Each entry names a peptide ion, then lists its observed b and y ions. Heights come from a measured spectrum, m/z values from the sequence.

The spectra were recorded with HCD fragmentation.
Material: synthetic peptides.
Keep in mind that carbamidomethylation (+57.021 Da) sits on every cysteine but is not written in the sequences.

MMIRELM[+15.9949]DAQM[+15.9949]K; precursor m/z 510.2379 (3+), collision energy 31
147.113 / 23 y1
263.088 / 22 b2
294.148 / 23 y2
331.162 / 3 b5(2+)
378.157 / 1 y6(2+)
387.704 / 2 b6(2+)
422.207 / 5 y3
461.221 / 2 b7(2+)
493.244 / 23 y4
518.735 / 3 b8(2+)
532.273 / 1 b4
577.271 / 16 y9(2+)
608.271 / 18 y5
633.813 / 100 y10(2+)
661.316 / 11 b5
699.333 / 89 y11(2+)
755.306 / 5 y6
774.400 / 25 b6
921.435 / 3 b7
997.433 / 2 y8
1036.462 / 1 b8
1107.500 / 1 b9

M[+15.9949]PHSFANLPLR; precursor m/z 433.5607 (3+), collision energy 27
175.119 / 11 y1
193.132 / 13 y3(2+)
245.095 / 1 b2
249.674 / 2 y4(2+)
288.203 / 13 y2
306.695 / 1 y5(2+)
308.631 / 2 b5(2+)
344.150 / 3 b6(2+)
382.154 / 2 b3
385.256 / 100 y3
401.171 / 7 b7(2+)
457.713 / 1 b8(2+)
469.186 / 2 b4
498.340 / 9 y4
527.793 / 1 y9(2+)
576.320 / 1 y10(2+)
612.383 / 9 y5
616.255 / 5 b5
683.420 / 1 y6
687.292 / 9 b6
801.335 / 24 b7
830.488 / 1 y7
914.419 / 1 b8
917.520 / 1 y8

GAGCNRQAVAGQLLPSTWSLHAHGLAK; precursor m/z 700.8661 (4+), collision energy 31
129.066 / 27 b2
147.113 / 20 y1
186.087 / 43 b3
218.150 / 19 y2
308.635 / 2 b6(2+)
331.234 / 4 y3
372.664 / 4 b7(2+)
388.255 / 24 y4
408.182 / 23 b8(2+)
457.717 / 14 b9(2+)
467.267 / 4 y9(2+)
468.918 / 12 y13(3+)
493.235 / 13 b10(2+)
521.746 / 7 b11(2+)
525.314 / 19 y5
560.307 / 6 y10(2+)
585.775 / 15 b12(2+)
596.352 / 20 y6
610.830 / 14 y11(2+)
616.262 / 10 b6
642.317 / 10 b13(2+)
654.346 / 18 y12(2+)
702.873 / 100 y13(2+)
733.410 / 23 y7
744.321 / 9 b7
759.415 / 27 y14(2+)
815.358 / 30 b8
846.494 / 8 y8
914.426 / 28 b9
933.526 / 21 y9
985.463 / 14 b10
1042.485 / 10 b11
1170.543 / 9 b12
1220.653 / 4 y11
1307.686 / 6 y12
1404.738 / 27 y13

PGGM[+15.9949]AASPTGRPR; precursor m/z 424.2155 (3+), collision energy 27
155.081 / 13 b2
175.119 / 3 y1
212.103 / 6 b3
243.151 / 1 y4(2+)
272.172 / 3 y2
342.201 / 8 y6(2+)
359.138 / 6 b4
385.717 / 8 y7(2+)
421.236 / 18 y8(2+)
430.175 / 5 b5
456.754 / 31 y9(2+)
485.294 / 1 y4
500.237 / 1 b11(2+)
501.213 / 2 b6
530.272 / 6 y10(2+)
558.783 / 28 y11(2+)
586.342 / 1 y5
587.293 / 100 y12(2+)
683.395 / 3 y6
770.427 / 1 y7
841.464 / 1 y8

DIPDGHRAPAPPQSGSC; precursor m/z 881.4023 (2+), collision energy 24
179.048 / 2 y1
229.118 / 1 b2
266.081 / 1 y2
323.102 / 1 y3
410.134 / 2 y4
498.219 / 1 b5
515.757 / 1 b10(2+)
538.193 / 1 y5
564.283 / 1 b11(2+)
612.810 / 1 b12(2+)
632.796 / 3 y12(2+)
635.245 / 6 y6
661.307 / 16 y13(2+)
676.839 / 8 b13(2+)
720.355 / 6 b14(2+)
732.298 / 50 y7
748.866 / 5 b15(2+)
767.347 / 100 y15(2+)
791.379 / 6 b7
792.382 / 12 b16(2+)
803.335 / 1 y8
823.889 / 34 y16(2+)
862.417 / 9 b8
900.388 / 8 y9
959.469 / 1 b9
971.425 / 5 y10
1030.506 / 32 b10
1127.526 / 8 y11
1264.585 / 1 y12
1321.607 / 1 y13
1352.671 / 2 b13
1436.634 / 1 y14
1533.686 / 3 y15